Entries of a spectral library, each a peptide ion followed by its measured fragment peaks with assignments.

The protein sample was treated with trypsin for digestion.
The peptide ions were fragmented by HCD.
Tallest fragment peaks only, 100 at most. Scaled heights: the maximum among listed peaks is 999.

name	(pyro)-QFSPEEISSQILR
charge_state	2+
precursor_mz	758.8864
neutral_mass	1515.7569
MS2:
120.081/999 <imm(F)>
703.411/847 <y6>
284.197/810
299.061/768
227.175/583
403.270/569
329.149/535
816.492/482 <y7>
359.027/480
356.144/444 <int(PEE)>
227.102/392
199.181/378
352.167/352
945.540/326 <y8>
325.188/303
318.181/290
415.038/273
129.102/268
175.119/251 <y1>
355.072/228
465.252/221
136.075/220
437.257/219
1074.584/201 <y9>
149.045/199
586.323/195 <y10^2+>
199.107/193
354.184/184
221.083/183
295.142/181
281.050/178
267.149/168
353.180/167
167.055/166
239.095/160
431.263/156
616.377/154 <y5>
310.177/153
205.097/151
143.118/147
550.335/143
416.036/141
1172.613/140
429.088/139
225.044/125
344.161/122
288.202/122 <y2>
159.092/119
204.087/117
1171.648/115 <y10>
175.087/104
386.246/103
946.532/99
329.222/99
147.112/96
314.134/93 <int(SPE)>
1056.569/93 <y9-H2O>
197.092/93
344.977/90
429.208/89
185.092/89
341.015/87
259.106/87 <b2>
473.207/85
138.055/81
171.113/79
177.102/76
282.180/76
201.123/75
238.142/75
184.074/75
298.117/70
120.091/69
301.228/69
483.224/68
307.144/68
186.076/67
356.068/66
741.399/66
482.226/65
284.161/65
514.300/62
430.083/58
126.055/57
130.086/55
299.126/55
380.121/55
182.081/55
187.107/54
167.082/53
927.536/53 <y8-H2O>
572.227/52 <b5>
381.231/52
443.175/51 <int(SPEE)>
544.250/50
332.163/49 <int(FSP)>
201.088/49
296.123/49 <int(SPE-H2O)>
129.065/48
290.183/47
Chance of being right: 0.99

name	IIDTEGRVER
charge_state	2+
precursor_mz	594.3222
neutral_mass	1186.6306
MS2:
423.725/999 <y7^2+>
175.119/706 <y1>
199.180/690 <a2>
944.442/588 <y8-NH3>
356.071/335
1013.525/285 <b9>
308.680/269 <y5^2+>
136.076/254
129.102/239
537.783/210 <y9^2+>
355.069/209
961.472/185 <y8>
227.175/171 <b2>
1057.528/158 <y9-NH3>
829.414/158 <y7-NH3>
585.316/157 <precursor-H2O^2+>
207.112/142
481.237/141 <y8^2+>
285.009/122
230.081/115
599.326/114 <y5-NH3>
147.113/113
901.439/106
954.498/98
985.533/97 <a9>
572.311/95
1031.544/93
861.434/89
728.371/83 <y6-NH3>
846.443/66 <y7>
530.308/66
919.454/65
786.412/63
239.093/63
616.348/62 <y5>
158.092/61 <y1-NH3>
401.714/60
926.437/58
856.276/57
131.081/56
299.061/56
403.231/55 <y3>
159.076/55 <int(EG-CO)>
862.422/54
227.102/53
201.123/51 <int(ID-CO)>
130.086/50
229.119/50 <int(ID)>
342.202/49 <b3>
805.374/49
221.085/48
531.268/46
884.475/46 <b8>
927.417/45
787.367/44
350.137/43
415.215/43 <y7-NH3^2+>
143.081/43
261.155/42
169.061/42 <int(EG-H2O)>
672.333/41
187.071/41 <int(EG)>
576.802/40
258.146/40
815.432/40
879.421/38
600.322/38
690.347/37
199.107/37
414.720/37 <y7-H2O^2+>
197.127/37
214.118/36
149.045/36
839.476/36
472.726/35 <y8-NH3^2+>
1172.556/34
900.430/34
218.149/33
423.799/33
768.430/33
745.392/32 <y6>
321.159/32
856.477/31
222.086/30
360.227/30
785.412/30 <b7>
577.294/30
235.108/30
167.056/29
774.405/29
373.203/29 <y6^2+>
279.097/29
129.114/29 <imm(R)>
212.103/29
804.413/29
1074.560/29 <y9>
226.119/28
697.394/28
141.066/27
460.246/27
Chance of being right: 0.99